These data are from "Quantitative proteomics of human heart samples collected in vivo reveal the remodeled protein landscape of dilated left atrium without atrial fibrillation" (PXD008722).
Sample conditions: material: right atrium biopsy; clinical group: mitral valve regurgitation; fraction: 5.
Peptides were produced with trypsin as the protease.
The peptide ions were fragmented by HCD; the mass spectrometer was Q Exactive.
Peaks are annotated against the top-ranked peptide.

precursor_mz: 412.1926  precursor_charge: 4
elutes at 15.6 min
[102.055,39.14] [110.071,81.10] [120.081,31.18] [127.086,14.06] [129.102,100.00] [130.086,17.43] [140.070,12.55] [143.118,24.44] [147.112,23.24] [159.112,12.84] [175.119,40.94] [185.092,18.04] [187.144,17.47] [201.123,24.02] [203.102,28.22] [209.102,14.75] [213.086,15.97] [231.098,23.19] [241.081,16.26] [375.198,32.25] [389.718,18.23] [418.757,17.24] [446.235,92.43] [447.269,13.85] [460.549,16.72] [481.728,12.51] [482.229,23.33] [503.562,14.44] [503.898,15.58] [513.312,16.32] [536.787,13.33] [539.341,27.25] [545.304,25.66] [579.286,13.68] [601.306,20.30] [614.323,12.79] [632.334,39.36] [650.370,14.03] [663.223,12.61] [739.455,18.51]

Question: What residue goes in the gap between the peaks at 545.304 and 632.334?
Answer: The gap amounts to 87.030; the matching residue is serine (S) at residue mass 87.032.

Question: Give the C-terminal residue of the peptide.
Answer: That is arginine (R).

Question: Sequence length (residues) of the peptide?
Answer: It has 14 residues.

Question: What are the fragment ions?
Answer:
175.119  y1 +R
375.198  y3 +AE
446.235  y4 +A
545.304  y5 +V
632.334  y6 +S
579.286  y10^2+
231.098  b2 +TE
614.323  y6-18
213.086  b2-18
203.102  a2
102.055  Imm-E
110.071  Imm-H

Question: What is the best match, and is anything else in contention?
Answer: TEEEKMEHSVAAER
Assignment confidence: high